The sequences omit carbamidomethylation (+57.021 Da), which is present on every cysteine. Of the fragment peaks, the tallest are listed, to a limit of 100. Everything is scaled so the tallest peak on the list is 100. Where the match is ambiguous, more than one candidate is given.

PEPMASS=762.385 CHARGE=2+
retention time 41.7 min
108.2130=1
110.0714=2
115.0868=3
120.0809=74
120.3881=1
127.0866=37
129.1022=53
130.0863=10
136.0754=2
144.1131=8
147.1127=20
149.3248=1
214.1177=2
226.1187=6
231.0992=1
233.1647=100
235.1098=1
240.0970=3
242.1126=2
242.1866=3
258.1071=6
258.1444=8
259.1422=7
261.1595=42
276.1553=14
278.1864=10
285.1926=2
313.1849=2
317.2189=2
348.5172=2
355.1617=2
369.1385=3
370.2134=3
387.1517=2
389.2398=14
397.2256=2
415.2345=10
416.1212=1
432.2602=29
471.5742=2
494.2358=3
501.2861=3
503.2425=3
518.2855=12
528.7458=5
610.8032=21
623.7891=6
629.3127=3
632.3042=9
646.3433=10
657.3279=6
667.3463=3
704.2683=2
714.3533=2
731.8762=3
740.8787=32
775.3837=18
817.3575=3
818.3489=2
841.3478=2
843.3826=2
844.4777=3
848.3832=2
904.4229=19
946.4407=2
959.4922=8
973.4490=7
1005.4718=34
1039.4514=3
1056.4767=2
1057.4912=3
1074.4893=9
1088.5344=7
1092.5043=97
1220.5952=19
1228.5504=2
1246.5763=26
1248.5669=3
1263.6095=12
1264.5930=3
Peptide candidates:
1) [+43.0058]-FLKSTEEQELEK	fairly confident, 95%
Mods: carbamylation on the N-terminus
Elemental formula: C66H106N16O25
Bonds covered: 11 of 11
Assigned peaks: {"y9": 1092.5043, "Imm-F": 120.0809, "y1-H2O": 129.1022, "y8": 1005.4718, "b3": 432.2602, "y10 2+": 610.8032, "y1": 147.1127, "y10": 1220.5952, "y7": 904.4229, "y6": 775.3837, "y3": 389.2398, "y2": 276.1553, "y4": 518.2855, "b3-NH3": 415.2345, "y1-NH3": 130.0863, "y5": 646.3433, "y9-H2O": 1074.4893, "y2-H2O": 258.1444, "EQ internal": 258.1071, "LK internal": 242.1866, "y8-H2O 2+": 494.2358, "EEQ-H2O internal": 369.1385, "y5-NH3": 629.3127, "y11 2+": 667.3463, "b4-H2O": 501.2861, "y8 2+": 503.2425, "EQ-H2O internal": 240.0970, "EEQ internal": 387.1517, "TE internal": 231.0992}

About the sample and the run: The sample comes from Homo sapiens. The sample: strain: LoVo. For digestion, trypsin was used. Fragmentation = HCD.